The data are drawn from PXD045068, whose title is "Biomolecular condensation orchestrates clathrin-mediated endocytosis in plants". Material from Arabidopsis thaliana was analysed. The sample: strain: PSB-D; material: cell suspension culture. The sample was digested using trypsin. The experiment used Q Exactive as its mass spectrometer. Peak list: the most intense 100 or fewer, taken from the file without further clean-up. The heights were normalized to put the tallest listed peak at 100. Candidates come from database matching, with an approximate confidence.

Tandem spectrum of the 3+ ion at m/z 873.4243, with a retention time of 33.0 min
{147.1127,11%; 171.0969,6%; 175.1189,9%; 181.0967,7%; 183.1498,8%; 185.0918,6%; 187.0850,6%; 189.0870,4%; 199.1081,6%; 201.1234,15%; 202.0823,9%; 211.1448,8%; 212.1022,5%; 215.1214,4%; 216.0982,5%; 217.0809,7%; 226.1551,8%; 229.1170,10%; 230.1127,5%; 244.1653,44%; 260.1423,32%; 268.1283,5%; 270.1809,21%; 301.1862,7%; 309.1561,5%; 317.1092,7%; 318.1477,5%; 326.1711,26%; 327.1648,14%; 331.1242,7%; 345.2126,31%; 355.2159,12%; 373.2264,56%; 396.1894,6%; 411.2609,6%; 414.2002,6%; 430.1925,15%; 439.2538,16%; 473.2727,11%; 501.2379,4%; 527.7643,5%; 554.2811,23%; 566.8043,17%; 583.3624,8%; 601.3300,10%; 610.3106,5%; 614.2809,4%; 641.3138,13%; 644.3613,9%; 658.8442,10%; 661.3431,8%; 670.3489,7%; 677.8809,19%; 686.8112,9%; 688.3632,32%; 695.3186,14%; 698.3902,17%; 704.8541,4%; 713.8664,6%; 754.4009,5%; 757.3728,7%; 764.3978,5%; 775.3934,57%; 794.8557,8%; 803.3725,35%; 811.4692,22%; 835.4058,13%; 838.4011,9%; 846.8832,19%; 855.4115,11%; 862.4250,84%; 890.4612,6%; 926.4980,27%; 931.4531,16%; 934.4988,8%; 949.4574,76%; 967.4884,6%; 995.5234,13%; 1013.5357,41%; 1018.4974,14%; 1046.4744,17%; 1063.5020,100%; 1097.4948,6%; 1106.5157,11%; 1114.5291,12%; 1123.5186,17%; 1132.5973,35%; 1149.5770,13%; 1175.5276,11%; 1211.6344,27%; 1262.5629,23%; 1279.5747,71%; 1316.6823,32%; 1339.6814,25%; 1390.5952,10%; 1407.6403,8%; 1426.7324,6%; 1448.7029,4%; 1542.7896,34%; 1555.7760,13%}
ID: MKLPLDIDSPTQSENSSSSQQTPK, very high
PTMs: none
Chemical formula: C108H180N30O43S
Precursor error: -1.2 ppm
Backbone bonds with an ion: 20 of 23
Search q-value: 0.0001
Order not fixed by the main ion series: M1-K2, P4-L5, P10-T11
What each peak is: y10 at 1063.50, y8 at 862.43, y9 at 949.46, y12 at 1279.57, y7 at 775.39, b3 at 373.23, y2 at 244.17, b9 at 1013.54, y15^2 at 803.37, y6 at 688.36, b2 at 260.14, y3 at 345.21, b8 at 926.50, b11 at 1211.63, internal PLD at 326.17, b12 at 1339.68, internal PLDID at 554.28, b7 at 811.47, y16^2 at 846.88, y10-17 at 1046.47, y21^2 at 1123.52, b6 at 698.39, internal LPLD at 439.25, y9-18 at 931.45, internal LD-28 at 201.12, internal PTQ at 327.16, y13-18^2 at 695.32, b9-18 at 995.52, internal PLDIDS at 641.31, b15^2 at 835.41, b14 at 1555.78, b3-18 at 355.22, y21-18^2 at 1114.53, y4 at 473.27, y1 at 147.11, y11-17 at 1175.53, y13-17 at 1390.60, y5 at 601.33, internal LD at 229.12, internal NS at 202.08, y2-18 at 226.16, y15-17^2 at 794.86, b5 at 583.36, b12-18^2 at 661.34, internal LP-28 at 183.15, y13 at 1407.64, internal LP at 211.14, internal SE at 217.08, b12^2 at 670.35, internal PT-18 at 181.10, internal SEN at 331.12, internal SP at 185.09, b13^2 at 713.87, internal SPTQ at 414.20, internal PT at 199.11, b13 at 1426.73, internal PTQ-18 at 309.16, internal QS at 216.10, internal TQ-18 at 212.10, internal TQ at 230.11, internal SE-28 at 189.09, b13-18^2 at 704.85